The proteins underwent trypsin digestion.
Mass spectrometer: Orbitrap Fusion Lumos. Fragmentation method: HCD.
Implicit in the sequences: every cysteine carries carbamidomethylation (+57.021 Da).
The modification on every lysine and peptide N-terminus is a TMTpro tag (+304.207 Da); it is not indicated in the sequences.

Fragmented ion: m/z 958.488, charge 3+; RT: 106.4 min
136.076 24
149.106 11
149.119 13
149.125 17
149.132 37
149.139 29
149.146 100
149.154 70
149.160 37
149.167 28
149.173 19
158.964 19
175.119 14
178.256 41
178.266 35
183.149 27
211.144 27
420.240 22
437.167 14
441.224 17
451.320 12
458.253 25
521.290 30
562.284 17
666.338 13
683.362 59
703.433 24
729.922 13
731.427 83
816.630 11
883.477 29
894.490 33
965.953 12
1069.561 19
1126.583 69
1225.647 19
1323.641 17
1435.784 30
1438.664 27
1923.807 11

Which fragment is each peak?
175.12 -> y1, 458.25 -> y3, 683.36 -> y5, 883.48 -> y7, 1069.56 -> y8, 1126.58 -> y9, 1225.65 -> y10, 1435.78 -> y12, 420.24 -> b1, 521.29 -> b2, 731.43 -> b4, 894.49 -> b5, 1323.64 -> b9, 1438.66 -> b10, 441.22 -> y3-17, 666.34 -> y5-17, 703.43 -> a4, 183.15 -> internal PI-28, 211.14 -> internal PI, 136.08 -> immonium Y

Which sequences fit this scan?
DTPIYNDEADPLVGWSLPQPWR
Match probability: 99%

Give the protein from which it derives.
Alpha-L-iduronidase (Idua, P48441), residues 282 to 303.